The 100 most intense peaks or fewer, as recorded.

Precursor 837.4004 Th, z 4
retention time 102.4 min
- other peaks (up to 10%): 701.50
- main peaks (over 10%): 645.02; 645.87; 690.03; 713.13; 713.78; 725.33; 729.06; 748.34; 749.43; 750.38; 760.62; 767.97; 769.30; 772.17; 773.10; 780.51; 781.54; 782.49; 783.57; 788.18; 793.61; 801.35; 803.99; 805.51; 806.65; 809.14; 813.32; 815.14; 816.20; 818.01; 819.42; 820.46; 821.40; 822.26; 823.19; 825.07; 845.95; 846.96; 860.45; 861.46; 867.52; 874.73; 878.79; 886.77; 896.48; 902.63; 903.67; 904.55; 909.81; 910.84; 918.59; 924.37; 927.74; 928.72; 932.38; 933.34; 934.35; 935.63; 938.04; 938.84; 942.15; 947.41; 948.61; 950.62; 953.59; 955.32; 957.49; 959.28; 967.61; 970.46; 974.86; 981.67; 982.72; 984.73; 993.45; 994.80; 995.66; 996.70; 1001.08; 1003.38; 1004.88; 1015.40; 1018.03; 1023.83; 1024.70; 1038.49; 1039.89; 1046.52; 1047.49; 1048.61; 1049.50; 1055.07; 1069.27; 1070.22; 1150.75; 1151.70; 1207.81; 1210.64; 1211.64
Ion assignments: 819.42 is y7+, 947.41 is y8+ +K, 645.02 is y11++ +PED, 781.54 is y13++ +C[Carbamidomethyl]L, 845.95 is y14++ +E, 902.63 is y15++ +L, 938.04 is y16++ +A, 995.66 is y17++ +D, 1069.27 is y18++ +F, 1150.75 is y19++ +Y, 1023.83 is y25+++, 748.34 is b6+, 934.35 is b7+ +W, 1047.49 is b8+ +L, 1210.64 is b9+ +Y, 820.46 is y7+ isotope, 1211.64 is b9+ isotope
Shortlist:
#1 FMPIMQWLYFDALEC[Carbamidomethyl]LPEDKEALTEEK [99%]
Mass error: +2.3 ppm | Share of listed intensity explained: 30% | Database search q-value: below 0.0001 | Source protein: Ubiquitin-like modifier-activating enzyme 1 (Uba1, Q02053) | Protein positions: 417-443 | Species: Mus musculus

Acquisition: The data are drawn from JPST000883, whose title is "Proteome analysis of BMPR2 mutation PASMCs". Species: Mus musculus. Experimental condition: material: pulmonary artery smooth muscle cells; treatment: hypoxia. Protein digestion was performed with trypsin. Data were collected on Orbitrap Fusion ETD. Fragment tolerance: 0.5 m/z.